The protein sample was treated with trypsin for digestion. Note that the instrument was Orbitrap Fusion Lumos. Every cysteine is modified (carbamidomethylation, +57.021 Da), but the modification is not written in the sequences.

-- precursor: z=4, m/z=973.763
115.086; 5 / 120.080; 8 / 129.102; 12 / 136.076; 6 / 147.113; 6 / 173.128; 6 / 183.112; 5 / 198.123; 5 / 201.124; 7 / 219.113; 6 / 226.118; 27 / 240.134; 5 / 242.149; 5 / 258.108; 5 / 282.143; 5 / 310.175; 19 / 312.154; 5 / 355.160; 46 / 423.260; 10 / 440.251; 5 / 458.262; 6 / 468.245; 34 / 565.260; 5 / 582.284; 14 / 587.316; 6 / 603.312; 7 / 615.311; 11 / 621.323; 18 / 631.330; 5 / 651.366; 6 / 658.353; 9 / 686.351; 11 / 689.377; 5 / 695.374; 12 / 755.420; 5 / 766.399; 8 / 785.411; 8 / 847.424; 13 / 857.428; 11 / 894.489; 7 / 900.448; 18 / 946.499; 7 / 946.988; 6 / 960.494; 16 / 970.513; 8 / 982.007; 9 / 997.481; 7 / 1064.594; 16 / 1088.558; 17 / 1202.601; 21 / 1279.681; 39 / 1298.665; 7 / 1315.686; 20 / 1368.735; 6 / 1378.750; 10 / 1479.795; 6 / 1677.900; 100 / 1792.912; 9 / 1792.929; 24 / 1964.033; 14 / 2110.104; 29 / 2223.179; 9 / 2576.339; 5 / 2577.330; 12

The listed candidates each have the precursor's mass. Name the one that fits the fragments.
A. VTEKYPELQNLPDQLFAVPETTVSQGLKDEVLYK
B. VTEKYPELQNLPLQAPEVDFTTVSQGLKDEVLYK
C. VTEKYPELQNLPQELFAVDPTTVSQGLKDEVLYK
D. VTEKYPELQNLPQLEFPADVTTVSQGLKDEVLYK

C fits best. Looking at matched b and y ions, we get 20 for A, 20 for B, 27 for C and 22 for D.

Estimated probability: 99%
Explained peaks:
immonium F 120.080
y1-H2O 129.102
immonium Y 136.076
y1 147.113
a2 173.128
b2-H2O 183.112
int. PQ-CO 198.123
b2 201.124
int. FA 219.113
int. PQ 226.118
int. LQ 242.149
int. QE 258.108
y2 310.175
b3-H2O 312.154
int. PQE 355.160
y3 423.260
b4-H2O 440.251
b4 458.262
int. PELQ 468.245
int. PELQN 582.284
b5-H2O 603.312
int. PQELF 615.311
b5 621.323
y17+++ 631.330
y5 651.366
b11++ 658.353
int. PQELFA 686.351
int. PELQNL 695.374
y6 766.399
b7 847.424
y7 894.489
y17++ 946.499
b8 960.494
y18++ 982.007
y9 1064.594
b9 1088.558
b10 1202.601
y11 1279.681
b11-NH3 1298.665
b11 1315.686
y12 1378.750
y13 1479.795
y15 1677.900
y16 1792.929
y19 2110.104
y20 2223.179
y23 2577.330